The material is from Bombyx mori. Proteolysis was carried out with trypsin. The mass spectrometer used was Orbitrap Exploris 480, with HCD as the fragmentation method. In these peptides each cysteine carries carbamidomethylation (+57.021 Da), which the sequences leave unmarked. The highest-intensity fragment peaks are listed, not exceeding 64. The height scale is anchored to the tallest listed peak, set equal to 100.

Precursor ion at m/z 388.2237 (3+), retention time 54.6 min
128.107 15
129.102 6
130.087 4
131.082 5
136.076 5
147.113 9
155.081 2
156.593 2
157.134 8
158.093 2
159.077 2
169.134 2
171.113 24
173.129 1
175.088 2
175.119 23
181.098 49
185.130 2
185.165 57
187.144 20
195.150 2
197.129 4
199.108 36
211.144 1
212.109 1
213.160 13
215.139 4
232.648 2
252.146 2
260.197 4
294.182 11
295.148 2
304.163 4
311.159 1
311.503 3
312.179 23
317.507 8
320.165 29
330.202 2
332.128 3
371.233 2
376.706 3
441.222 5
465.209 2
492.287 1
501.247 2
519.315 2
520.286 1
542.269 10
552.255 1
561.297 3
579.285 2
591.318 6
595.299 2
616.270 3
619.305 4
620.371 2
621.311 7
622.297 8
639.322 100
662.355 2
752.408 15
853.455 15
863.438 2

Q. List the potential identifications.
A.
1. VLPTIPTEHR (confident, 99%)

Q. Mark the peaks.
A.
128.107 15 ?
129.102 6 ?
130.087 4 ?
131.082 5 ?
136.076 5 ?
147.113 9 ?
155.081 2 ?
156.593 2 y2(2+)
157.134 8 ?
158.093 2 y1-17
159.077 2 ?
169.134 2 ?
171.113 24 int(PT-28)
173.129 1 ?
175.088 2 ?
175.119 23 y1
181.098 49 int(PT-18)
185.130 2 ?
185.165 57 a2
187.144 20 int(TI-28)
195.150 2 b2-18
197.129 4 int(TI-18)
199.108 36 int(PT)
211.144 1 int(LP)
212.109 1 y3-18(2+)
213.160 13 b2
215.139 4 int(TI)
232.648 2 ?
252.146 2 ?
260.197 4 ?
294.182 11 ?
295.148 2 ?
304.163 4 ?
311.159 1 y5-18(2+)
311.503 3 ?
312.179 23 y2
317.507 8 y8(3+)
320.165 29 y5(2+)
330.202 2 ?
332.128 3 ?
371.233 2 ?
376.706 3 y6(2+)
441.222 5 y3
465.209 2 int(PTEH)
492.287 1 ?
501.247 2 ?
519.315 2 ?
520.286 1 ?
542.269 10 y4
552.255 1 ?
561.297 3 ?
579.285 2 ?
591.318 6 ?
595.299 2 ?
616.270 3 ?
619.305 4 ?
620.371 2 ?
621.311 7 y5-18
622.297 8 y5-17
639.322 100 y5
662.355 2 ?
752.408 15 y6
853.455 15 y7
863.438 2 ?